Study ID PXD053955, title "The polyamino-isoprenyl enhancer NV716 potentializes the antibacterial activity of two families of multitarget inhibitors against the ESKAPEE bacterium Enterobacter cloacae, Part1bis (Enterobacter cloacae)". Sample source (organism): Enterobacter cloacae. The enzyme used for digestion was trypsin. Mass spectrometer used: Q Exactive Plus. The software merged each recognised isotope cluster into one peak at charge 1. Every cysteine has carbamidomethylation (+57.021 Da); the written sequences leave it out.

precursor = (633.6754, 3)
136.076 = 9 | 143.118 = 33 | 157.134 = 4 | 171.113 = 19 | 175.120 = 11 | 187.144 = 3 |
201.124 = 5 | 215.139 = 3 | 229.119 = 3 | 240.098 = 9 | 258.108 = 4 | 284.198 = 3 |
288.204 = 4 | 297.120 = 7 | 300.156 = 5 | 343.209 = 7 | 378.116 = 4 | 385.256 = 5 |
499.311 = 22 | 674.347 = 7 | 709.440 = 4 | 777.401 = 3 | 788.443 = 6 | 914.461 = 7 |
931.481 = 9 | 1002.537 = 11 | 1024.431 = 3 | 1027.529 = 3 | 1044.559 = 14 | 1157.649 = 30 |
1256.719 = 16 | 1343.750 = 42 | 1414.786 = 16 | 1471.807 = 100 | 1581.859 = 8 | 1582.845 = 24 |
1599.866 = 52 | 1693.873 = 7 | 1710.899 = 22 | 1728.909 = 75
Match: AVEQGASVLISMVDRPAR
Estimated confidence: 99%
Formula: C80H139N25O26S | Theoretical neutral mass: 1898.0044 Da | Precursor error: -0.0 ppm | Share of listed intensity explained: 85% | Bonds covered: 12 of 17 | Neutral mass: 1898.004 Da | Residues the ladder does not order: A1-V2, S11-D14, P16-A17
Labelled peaks:
136.076 = 9 = n/a | 143.118 = 33 = a2+ | 157.134 = 4 = n/a | 171.113 = 19 = b2+ | 175.120 = 11 = y1+ | 187.144 = 3 = n/a |
201.124 = 5 = int. IS | 215.139 = 3 = n/a | 229.119 = 3 = int. VE | 240.098 = 9 = int. EQ-H2O | 258.108 = 4 = int. EQ | 284.198 = 3 = n/a |
288.204 = 4 = n/a | 297.120 = 7 = n/a | 300.156 = 5 = b3+ | 343.209 = 7 = y3+ | 378.116 = 4 = n/a | 385.256 = 5 = n/a |
499.311 = 22 = y4+ | 674.347 = 7 = n/a | 709.440 = 4 = n/a | 777.401 = 3 = n/a | 788.443 = 6 = n/a | 914.461 = 7 = n/a |
931.481 = 9 = y8+ | 1002.537 = 11 = n/a | 1024.431 = 3 = n/a | 1027.529 = 3 = y9-NH3+ | 1044.559 = 14 = y9+ | 1157.649 = 30 = y10+ |
1256.719 = 16 = y11+ | 1343.750 = 42 = y12+ | 1414.786 = 16 = y13+ | 1471.807 = 100 = y14+ | 1581.859 = 8 = y15-H2O+ | 1582.845 = 24 = y15-NH3+ |
1599.866 = 52 = y15+ | 1693.873 = 7 = n/a | 1710.899 = 22 = y16-H2O+ | 1728.909 = 75 = y16+